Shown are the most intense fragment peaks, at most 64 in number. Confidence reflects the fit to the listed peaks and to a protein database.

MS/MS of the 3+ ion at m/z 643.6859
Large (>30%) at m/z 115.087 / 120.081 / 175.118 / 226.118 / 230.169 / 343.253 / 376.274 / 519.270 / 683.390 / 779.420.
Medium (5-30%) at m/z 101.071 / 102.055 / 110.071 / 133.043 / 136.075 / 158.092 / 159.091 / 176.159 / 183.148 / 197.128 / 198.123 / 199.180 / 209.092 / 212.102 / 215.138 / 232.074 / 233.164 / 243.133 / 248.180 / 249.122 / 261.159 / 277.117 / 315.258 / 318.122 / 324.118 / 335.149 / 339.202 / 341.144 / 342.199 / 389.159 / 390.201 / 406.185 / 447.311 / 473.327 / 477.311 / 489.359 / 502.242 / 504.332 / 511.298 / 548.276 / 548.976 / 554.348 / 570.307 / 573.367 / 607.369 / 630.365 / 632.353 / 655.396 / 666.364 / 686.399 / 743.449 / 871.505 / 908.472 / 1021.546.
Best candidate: (tmt)-IPNEPQLEFILAC(cam)R (confident)
Molecular formula: C84[13C]4H142N21[15N]O24S | Order not shown by the fragments: P2-N3, P5-Q6, L7-E8
Peak annotations:
- y1, 175.118
- y2, 335.149
- y3, 406.185
- y4, 519.270
- y5, 632.353
- y6, 779.420
- y8, 1021.546
- b1, 343.253
- b3, 554.348
- b4, 683.390
- y1-NH3, 158.092
- y2-NH3, 318.122
- y3-NH3, 389.159
- y4-NH3, 502.242
- b4-NH3, 666.364
- a1, 315.258
- a4, 655.396
- int(PQ-CO), 198.123
- int(PN), 212.102
- int(LE-CO), 215.138
- int(PQ), 226.118
- int(AC(cam)), 232.074
- int(FI-CO), 233.164
- int(LE), 243.133
- int(EF-CO), 249.122
- int(FI), 261.159
- int(EF), 277.117
- int(PQL), 339.202
- int(PNE), 341.144
- int(LEF), 390.201
- imm(Q), 101.071
- imm(E), 102.055
- imm(F), 120.081
- imm(C(cam)), 133.043
- whole tag, 230.169

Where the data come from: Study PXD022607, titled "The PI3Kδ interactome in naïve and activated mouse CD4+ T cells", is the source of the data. Taxon: Mus musculus. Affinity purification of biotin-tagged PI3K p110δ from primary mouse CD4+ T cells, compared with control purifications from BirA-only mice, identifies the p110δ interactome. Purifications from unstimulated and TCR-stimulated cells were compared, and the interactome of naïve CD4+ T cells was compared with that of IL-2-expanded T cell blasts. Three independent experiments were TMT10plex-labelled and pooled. Recorded for this sample: material: CD4+ T cell blasts; extract: streptavidin affinity purification; mixed: p110δ-AviTag vs control pull-down, unstimulated vs TCR-stimulated. Proteins were digested with trypsin. Setup: Q Exactive Plus, HCD.